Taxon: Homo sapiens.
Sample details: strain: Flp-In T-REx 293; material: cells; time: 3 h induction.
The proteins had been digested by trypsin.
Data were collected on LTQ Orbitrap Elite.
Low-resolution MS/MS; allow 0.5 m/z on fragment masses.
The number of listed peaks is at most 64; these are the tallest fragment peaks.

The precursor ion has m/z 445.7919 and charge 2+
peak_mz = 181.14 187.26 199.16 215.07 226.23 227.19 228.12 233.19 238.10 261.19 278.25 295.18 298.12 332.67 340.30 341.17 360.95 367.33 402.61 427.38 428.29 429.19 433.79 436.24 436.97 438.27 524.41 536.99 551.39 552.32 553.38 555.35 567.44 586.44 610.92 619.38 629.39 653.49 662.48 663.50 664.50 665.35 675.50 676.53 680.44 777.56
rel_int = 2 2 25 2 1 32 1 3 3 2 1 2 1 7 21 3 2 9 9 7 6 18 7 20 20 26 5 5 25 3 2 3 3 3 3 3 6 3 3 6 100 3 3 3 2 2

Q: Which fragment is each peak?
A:
181.14 → y1
199.16 → a2
227.19 → b2
238.10 → y2
340.30 → b3
367.33 → y3
436.97 → precursor-H2O^2
438.27 → y4
524.41 → b5
551.39 → y5
552.32 → y5 isotope
653.49 → b6
664.50 → y6
665.35 → y6 isotope
777.56 → y7

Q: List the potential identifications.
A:
  IILLAEGR(+6.02) | 0.99

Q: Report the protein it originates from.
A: Adenosylhomocysteinase (AHCY, P23526), residues 336 to 343.